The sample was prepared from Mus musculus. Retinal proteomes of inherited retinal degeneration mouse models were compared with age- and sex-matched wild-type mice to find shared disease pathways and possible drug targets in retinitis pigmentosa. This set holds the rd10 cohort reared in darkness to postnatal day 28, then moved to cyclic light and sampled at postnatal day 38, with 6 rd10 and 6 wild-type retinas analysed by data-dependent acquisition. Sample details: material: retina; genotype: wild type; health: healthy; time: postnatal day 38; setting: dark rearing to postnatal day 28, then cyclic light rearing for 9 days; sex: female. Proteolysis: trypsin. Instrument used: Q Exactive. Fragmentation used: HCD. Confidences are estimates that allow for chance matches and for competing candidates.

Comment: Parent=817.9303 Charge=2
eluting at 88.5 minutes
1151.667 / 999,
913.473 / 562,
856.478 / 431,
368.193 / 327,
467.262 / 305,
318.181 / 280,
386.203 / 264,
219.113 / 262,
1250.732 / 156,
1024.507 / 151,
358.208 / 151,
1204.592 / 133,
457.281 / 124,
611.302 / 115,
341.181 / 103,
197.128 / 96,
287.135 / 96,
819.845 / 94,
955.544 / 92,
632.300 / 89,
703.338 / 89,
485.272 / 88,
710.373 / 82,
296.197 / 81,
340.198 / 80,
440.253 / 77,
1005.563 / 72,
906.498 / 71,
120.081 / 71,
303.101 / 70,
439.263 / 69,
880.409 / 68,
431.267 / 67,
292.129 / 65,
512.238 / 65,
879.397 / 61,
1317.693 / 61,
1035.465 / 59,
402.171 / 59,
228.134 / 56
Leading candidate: FAVLYQPLAGNDQAK, high
Formula: C75H115N19O22
Calculated monoisotopic mass: 1633.8464 Da
Precursor mass error: -0.2 ppm
Bond coverage: 6 of 14
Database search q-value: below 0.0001
Protein match: Receptor-type tyrosine-protein phosphatase zeta (Ptprz1, B9EKR1)
Species: Mus musculus
Measured neutral mass: 1633.846 Da
Fragment ions: 120.081 (imm(F)), 219.113 (b2), 318.181 (b3), 431.267 (b4), 632.300 (y6), 703.338 (y7), 913.473 (y9), 1024.507 (y10-NH3), 1204.592 (y11)
Probably mixed in: GTAGVVPVVPGEVEVVK, 2+, precursor 818.47. Ions: 287.135 (b4), 386.203 (b5), 485.272 (b6), 856.478 (y8), 955.544 (y9), 1151.667 (y11), 1250.732 (y12)